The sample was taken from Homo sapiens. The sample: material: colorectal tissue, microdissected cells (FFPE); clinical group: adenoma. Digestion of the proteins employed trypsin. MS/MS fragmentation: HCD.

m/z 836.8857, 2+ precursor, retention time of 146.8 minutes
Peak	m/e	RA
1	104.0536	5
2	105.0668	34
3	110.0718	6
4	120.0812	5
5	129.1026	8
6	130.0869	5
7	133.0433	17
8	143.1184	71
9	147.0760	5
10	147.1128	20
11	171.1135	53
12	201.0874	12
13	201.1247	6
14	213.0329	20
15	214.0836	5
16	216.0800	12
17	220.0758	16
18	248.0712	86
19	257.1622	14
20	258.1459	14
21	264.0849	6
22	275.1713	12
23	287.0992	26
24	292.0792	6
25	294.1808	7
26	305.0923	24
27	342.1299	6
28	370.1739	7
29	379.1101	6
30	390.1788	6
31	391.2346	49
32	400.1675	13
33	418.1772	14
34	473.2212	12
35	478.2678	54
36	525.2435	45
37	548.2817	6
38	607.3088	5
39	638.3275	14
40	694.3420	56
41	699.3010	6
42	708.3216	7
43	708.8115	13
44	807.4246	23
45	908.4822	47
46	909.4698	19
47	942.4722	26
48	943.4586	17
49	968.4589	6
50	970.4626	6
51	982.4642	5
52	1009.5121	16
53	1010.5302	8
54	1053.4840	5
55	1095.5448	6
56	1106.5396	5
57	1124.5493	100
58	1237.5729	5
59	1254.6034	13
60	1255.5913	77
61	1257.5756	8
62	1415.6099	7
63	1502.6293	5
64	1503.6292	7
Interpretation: GISC(cam)MN(deam)TTLSESPFK [almost certain]
Modifications: carbamidomethylation on C4 and deamidation on N6
Formula: C70H113N17O26S2
Calculated monoisotopic mass: 1671.7484 Da
Intensity explained: 67%
Bond coverage: 13 of 14
From protein: Inorganic pyrophosphatase (PPA1, Q15181)
Position in protein: 239-253
Organism: Homo sapiens
Precursor neutral mass: 1671.757 Da
Order not fixed by the main ion series: G1-I2
Ion assignments: y_10+ = 1124.55 | SC(cam) internal = 248.07 | y_11+ = 1255.59 | a_2+ = 143.12 | y_6+ = 694.34 | y_4+ = 478.27 | b_2+ = 171.11 | y_3+ = 391.23 | y_8+ = 908.48 | y_7+ = 807.42 | y_1+ = 147.11 | C(cam) immonium = 133.04 | SC(cam)-CO internal = 220.08 | y_9+ = 1009.51 | b_4+ = 418.18 | b_3+ = 258.15 | b_4-H2O+ = 400.17 | y_1-H2O+ = 129.10 | y_2+ = 294.18 | y_12++ = 708.32 | y_12+ = 1415.61 | IS internal = 201.12 | y_12-H2O++ = 699.30 | a_4+ = 390.18 | C(cam)M-CO internal = 264.08 | C(cam)M internal = 292.08 | SC(cam)M internal = 379.11 | y_10-H2O+ = 1106.54 | y_1-NH3+ = 130.09 | y_5+ = 607.31 | y_11-H2O+ = 1237.57 | M immonium = 104.05 | F immonium = 120.08